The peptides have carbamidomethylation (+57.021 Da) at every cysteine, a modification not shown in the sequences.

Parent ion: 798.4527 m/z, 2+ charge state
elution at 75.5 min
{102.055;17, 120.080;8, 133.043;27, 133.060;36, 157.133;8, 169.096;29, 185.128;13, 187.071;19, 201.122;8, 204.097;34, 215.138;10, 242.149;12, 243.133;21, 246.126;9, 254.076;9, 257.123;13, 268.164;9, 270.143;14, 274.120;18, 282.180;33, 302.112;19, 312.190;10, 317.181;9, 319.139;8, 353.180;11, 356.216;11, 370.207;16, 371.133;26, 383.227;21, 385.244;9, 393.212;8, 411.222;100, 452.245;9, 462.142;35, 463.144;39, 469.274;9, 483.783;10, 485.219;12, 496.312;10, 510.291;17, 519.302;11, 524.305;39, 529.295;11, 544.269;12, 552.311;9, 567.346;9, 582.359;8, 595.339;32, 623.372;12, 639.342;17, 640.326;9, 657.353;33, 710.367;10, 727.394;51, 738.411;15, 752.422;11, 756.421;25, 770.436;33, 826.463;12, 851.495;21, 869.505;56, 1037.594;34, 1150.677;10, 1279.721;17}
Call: ISSIQQIVPALELAN
Confidence: 0.99
Next best: none found
Molecular formula: C71H122N18O23; Monoisotopic mass: 1594.8930 Da; Mass error: -1.4 ppm; Explained intensity: 59%; Bond coverage: 10 of 14; Precursor neutral mass: 1594.891 Da
Annotation:
133.060	y1 +N
204.097	y2 +A
317.181	y3 +L
727.394	y7
826.463	y8 +V
201.122	b2 +IS
529.295	b5 +SIQ
657.353	b6 +Q
770.436	b7 +I
869.505	b8 +V
1037.594	b10 +PA
1150.677	b11 +L
1279.721	b12 +E
187.071	y2-NH3
710.367	y7-NH3
270.143	b3-H2O
383.227	b4-H2O
639.342	b6-H2O
640.326	b6-NH3
752.422	b7-H2O
851.495	b8-H2O
268.164	internal VPA
282.180	internal PAL
356.216	internal LEL
370.207	internal IQQ
411.222	internal PALE
469.274	internal QQIV
524.305	internal PALEL
595.339	internal PALELA
102.055	imm E

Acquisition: The biological source of the sample is Actinia fragacea. Recorded for this sample: extract: SDT buffer protein extract, trypsin digest. The protease here was trypsin. Acquisition details: instrument Q Exactive HF, fragmentation HCD.